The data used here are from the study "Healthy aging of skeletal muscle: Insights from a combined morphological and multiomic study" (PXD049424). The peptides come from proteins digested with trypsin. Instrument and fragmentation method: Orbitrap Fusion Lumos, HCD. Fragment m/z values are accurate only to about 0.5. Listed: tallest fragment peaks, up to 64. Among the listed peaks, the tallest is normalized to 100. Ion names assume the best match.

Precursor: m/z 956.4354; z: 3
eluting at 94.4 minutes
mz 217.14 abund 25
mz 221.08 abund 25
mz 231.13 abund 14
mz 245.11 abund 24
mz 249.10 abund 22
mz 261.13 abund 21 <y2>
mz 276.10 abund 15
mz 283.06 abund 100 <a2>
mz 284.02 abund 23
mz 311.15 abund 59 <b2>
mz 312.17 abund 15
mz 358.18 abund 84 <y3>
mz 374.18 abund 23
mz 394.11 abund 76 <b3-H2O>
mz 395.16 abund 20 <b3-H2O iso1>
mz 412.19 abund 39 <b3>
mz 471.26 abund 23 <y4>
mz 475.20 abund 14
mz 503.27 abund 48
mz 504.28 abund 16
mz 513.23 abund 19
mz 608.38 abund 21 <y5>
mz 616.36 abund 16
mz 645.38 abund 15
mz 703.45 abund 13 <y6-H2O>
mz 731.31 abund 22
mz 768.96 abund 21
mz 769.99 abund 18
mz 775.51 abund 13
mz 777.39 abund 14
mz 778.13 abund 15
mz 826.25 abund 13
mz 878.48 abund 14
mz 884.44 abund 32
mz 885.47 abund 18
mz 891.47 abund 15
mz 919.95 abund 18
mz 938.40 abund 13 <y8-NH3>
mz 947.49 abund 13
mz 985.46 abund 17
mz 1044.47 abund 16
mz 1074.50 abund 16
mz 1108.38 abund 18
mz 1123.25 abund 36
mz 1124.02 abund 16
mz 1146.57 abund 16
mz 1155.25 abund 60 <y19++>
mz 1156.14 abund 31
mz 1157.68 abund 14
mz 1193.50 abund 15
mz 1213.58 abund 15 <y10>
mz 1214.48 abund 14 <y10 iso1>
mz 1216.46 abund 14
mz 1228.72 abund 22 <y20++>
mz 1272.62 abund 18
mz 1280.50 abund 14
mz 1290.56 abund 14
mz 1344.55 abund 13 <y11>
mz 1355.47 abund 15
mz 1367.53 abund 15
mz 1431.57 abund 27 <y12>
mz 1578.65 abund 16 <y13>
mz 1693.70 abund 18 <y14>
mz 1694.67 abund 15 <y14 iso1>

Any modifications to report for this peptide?
Yes: oxidation on M17.

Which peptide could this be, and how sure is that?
{"YFTFPFEEIDFSMEESM(ox)IHLPNK": "strong, 95%"}

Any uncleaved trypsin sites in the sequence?
Count: 0.

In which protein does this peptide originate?
Glycogen debranching enzyme (AGL, P35573), residues 429 to 451.